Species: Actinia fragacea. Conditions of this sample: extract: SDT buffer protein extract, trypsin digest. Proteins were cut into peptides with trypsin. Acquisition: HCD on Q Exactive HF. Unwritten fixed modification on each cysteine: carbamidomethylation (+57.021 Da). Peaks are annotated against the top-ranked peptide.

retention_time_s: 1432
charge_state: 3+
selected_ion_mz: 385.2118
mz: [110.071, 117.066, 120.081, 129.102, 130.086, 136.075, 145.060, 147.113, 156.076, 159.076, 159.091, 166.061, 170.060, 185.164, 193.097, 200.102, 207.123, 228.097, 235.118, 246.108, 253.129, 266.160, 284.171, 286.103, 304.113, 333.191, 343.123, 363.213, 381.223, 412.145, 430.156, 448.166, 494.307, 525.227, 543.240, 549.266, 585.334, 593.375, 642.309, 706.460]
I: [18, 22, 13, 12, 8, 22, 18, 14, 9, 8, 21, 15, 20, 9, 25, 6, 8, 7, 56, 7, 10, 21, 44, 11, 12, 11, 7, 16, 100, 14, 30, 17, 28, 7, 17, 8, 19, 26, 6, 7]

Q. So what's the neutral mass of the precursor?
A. Neutral mass: 1152.614 Da; formula: (m/z − 1.00728) × 3.

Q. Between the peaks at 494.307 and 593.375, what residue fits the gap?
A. Taking the difference yields 99.068, in agreement with valine (V), residue mass 99.068.

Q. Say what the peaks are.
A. y1 147.11; y2 284.17; y3 381.22; y4 494.31; y5 593.38; y6 706.46; b2 145.06; b3 246.11; b5 448.17; y1-H2O 129.10; y1-NH3 130.09; y2-H2O 266.16; y3-H2O 363.21; b3-H2O 228.10; b5-H2O 430.16; b6-H2O 543.24; b7-H2O 642.31; a2 117.07; GT internal 159.08; PH-CO internal 207.12; PH internal 235.12; TSD-H2O internal 286.10; TSD internal 304.11; immonium H 110.07

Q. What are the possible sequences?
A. SGTSDIVLPHK (99%)